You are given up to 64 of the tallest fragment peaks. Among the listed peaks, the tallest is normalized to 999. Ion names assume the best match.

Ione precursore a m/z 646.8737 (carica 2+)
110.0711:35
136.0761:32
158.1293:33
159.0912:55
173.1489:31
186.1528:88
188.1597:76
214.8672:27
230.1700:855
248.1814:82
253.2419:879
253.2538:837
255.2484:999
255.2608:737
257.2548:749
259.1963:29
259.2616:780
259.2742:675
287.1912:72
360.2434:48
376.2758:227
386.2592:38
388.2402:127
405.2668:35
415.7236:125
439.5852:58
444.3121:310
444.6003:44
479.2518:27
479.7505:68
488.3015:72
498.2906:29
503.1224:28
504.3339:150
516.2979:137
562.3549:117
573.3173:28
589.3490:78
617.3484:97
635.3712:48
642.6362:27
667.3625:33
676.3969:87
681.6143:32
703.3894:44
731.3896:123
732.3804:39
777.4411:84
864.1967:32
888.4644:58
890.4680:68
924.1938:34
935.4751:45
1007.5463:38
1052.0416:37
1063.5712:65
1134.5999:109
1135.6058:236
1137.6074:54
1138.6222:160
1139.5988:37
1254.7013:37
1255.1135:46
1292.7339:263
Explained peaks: 159.0912: imm. W, 230.1700: intact tag, 259.1963: a1, 287.1912: b1, 360.2434: a2, 376.2758: y1, 388.2402: b2, 488.3015: a3, 498.2906: b3-H2O, 516.2979: b3, 562.3549: y2, 589.3490: a4, 617.3484: b4, 676.3969: y3, 703.3894: a5, 731.3896: b5, 777.4411: y4, 1292.7339: prec
Top hit: [TMT6plex]-GTQTNWK[TMT6plex]
Probability: 90%
Calculated mass: 1291.7290 Da; Mass error: +3.0 ppm; Matched intensity: 24%; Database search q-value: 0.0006; Protein: Uncharacterized protein (MGAL_10B080509, A0A8B6FR63); Measured neutral mass: 1291.733 Da; Residues whose order the peaks leave open: none

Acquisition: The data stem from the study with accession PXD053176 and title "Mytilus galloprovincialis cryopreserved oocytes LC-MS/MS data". Sample organism: Mytilus galloprovincialis. The protease used was trypsin. Instrument = LTQ Orbitrap Elite.